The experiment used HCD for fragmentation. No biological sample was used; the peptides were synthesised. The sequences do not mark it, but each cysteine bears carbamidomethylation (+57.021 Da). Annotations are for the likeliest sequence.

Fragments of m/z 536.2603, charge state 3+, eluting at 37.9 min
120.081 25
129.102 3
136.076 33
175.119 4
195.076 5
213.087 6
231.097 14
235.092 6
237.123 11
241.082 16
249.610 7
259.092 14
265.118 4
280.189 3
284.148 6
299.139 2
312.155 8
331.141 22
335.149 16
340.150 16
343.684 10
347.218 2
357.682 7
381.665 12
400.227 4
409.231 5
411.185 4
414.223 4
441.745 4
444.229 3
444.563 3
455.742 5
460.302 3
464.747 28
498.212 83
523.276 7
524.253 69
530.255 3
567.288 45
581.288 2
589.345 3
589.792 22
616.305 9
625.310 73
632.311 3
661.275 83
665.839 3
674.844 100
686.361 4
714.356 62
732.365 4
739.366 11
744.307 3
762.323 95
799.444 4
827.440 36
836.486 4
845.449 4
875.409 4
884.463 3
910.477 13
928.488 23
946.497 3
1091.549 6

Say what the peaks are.
175.119 = y1 +R; 335.149 = y2 +C; 498.212 = y3 +Y; 249.610 = y3^2+; 661.275 = y4 +Y; 331.141 = y4^2+; 762.323 = y5 +T; 381.665 = y5^2+; 875.409 = y6 +L; 589.792 = y8^2+ +RF; 625.310 = y9^2+ +A; 674.844 = y10^2+ +V; 739.366 = y11^2+ +E; 259.092 = b2 +EE; 732.365 = b6; 845.449 = b7 +L; 946.497 = b8 +T; 744.307 = y5-H2O; 616.305 = y9-H2O^2+; 665.839 = y10-H2O^2+; 241.082 = b2-H2O; 340.150 = b3-H2O; 411.185 = b4-H2O; 567.288 = b5-H2O; 284.148 = b5-H2O^2+; 714.356 = b6-H2O; 357.682 = b6-H2O^2+; 827.440 = b7-H2O; 414.223 = b7-H2O^2+; 928.488 = b8-H2O; 464.747 = b8-H2O^2+; 1091.549 = b9-H2O; 231.097 = a2; 530.255 = prec-H2O^3+; 237.123 = internal TY-CO; 265.118 = internal TY; 120.081 = imm(F); 136.076 = imm(Y)

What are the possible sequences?
EEVARFLTYYCR [very strong]

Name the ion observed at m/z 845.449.
m/z 845.449 represents b7, namely the first 7 residues (EEVARFL), charge 1+.

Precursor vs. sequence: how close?
The m/z should be 536.2609 in theory, so the error is -1.2 ppm.